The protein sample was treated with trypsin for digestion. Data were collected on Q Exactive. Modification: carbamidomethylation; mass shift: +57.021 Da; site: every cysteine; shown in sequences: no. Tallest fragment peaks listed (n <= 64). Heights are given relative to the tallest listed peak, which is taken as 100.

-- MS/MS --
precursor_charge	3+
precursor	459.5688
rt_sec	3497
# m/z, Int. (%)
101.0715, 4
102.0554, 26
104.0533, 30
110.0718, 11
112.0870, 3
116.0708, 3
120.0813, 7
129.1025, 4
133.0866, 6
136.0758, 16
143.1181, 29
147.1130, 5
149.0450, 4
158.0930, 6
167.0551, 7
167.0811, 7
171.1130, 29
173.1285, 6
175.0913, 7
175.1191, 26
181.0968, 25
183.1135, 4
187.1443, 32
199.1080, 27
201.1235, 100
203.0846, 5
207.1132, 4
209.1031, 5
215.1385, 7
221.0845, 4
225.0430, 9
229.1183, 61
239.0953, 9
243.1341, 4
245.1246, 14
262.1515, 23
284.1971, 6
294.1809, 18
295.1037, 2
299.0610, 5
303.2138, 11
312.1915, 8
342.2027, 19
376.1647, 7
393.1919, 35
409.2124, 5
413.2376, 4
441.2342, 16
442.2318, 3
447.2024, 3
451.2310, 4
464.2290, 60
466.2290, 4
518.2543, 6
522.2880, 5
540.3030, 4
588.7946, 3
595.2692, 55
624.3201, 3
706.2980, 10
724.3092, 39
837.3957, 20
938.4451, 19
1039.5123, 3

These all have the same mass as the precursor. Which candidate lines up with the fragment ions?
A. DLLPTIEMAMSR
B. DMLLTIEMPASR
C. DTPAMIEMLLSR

A

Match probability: 99%
Annotated peaks: 102.06 is imm E, 104.05 is imm M, 112.09 is imm R-NH3, 158.09 is y1-NH3, 171.11 is int PT-CO, 175.09 is int MA-CO, 175.12 is y1, 181.10 is int PT-H2O, 187.14 is int TI-CO, 199.11 is int PT, 201.12 is a2, 203.08 is int MA, 215.14 is int TI, 229.12 is b2, 243.13 is int IE, 245.12 is y2-NH3, 262.15 is y2, 294.18 is int LPT-H2O, 312.19 is int LPT, 342.20 is b3, 376.16 is y3-NH3, 393.19 is y3, 441.23 is int PTIE, 447.20 is y4-NH3, 464.23 is y4, 518.25 is y9^2, 522.29 is b5-H2O, 540.30 is b5, 595.27 is y5, 706.30 is y6-H2O, 724.31 is y6, 837.40 is y7, 938.45 is y8